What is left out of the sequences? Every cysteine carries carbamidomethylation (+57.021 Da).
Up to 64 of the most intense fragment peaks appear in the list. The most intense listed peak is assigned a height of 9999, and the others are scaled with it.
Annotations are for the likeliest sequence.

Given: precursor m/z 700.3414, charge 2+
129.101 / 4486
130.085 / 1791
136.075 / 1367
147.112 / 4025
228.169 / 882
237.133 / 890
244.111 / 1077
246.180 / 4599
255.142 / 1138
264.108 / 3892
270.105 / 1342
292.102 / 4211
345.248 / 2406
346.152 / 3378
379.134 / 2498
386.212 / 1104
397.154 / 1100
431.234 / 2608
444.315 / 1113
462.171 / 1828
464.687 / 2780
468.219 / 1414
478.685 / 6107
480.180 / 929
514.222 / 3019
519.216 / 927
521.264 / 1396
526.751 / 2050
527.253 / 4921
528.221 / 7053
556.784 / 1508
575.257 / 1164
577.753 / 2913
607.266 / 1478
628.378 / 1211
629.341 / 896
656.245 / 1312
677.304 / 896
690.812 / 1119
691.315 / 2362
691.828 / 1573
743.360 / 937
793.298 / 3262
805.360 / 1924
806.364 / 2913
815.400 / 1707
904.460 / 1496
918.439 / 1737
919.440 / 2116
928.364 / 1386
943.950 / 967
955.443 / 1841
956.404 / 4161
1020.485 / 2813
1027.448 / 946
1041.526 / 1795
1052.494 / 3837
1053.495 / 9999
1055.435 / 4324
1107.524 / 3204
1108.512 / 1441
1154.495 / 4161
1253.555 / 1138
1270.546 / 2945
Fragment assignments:
  129.101 y1-H2O
  130.085 y1-NH3
  136.075 imm(Y)
  147.112 y1
  228.169 y2-H2O
  246.180 y2
  270.105 b3-H2O
  345.248 y3
  397.154 b7(2+)
  444.315 y4
  478.685 b8(2+)
  519.216 b9-H2O(2+)
  521.264 y8(2+)
  528.221 b9(2+)
  556.784 y9(2+)
  577.753 b10(2+)
  656.245 b6
  691.828 precursor-NH3(2+)
  793.298 b7
  904.460 y7
  1041.526 y8
  1055.435 b9
  1154.495 b10
  1253.555 b11
Suggested sequence: ASEAHCHYVVVK
Certainty: 99%
Other contenders: none
Chemical formula: C61H94N18O18S | Calculated mass: 1398.6714 Da | Precursor mass error: -2.3 ppm | Share of listed intensity explained: 40% | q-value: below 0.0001 | From protein: Peroxisomal acyl-coenzyme A oxidase 1 (ACOX1, Q15067) | Location: 526-537 | Protein's organism: Homo sapiens | Order not shown by the fragments: A1-E3
Probably mixed in: KGCPPDDIENPR (2+), giving b3 346.152, y3 386.212, y6 743.360, y8 955.443, y9 1052.494

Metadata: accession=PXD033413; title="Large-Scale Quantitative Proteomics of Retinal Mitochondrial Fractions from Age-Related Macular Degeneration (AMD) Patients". Species: Homo sapiens. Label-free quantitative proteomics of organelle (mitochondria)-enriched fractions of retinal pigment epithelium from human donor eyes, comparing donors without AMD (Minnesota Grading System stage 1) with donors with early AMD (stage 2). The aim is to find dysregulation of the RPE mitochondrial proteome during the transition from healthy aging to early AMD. Protein digestion was performed with trypsin. The measurements were made on Orbitrap Fusion Lumos.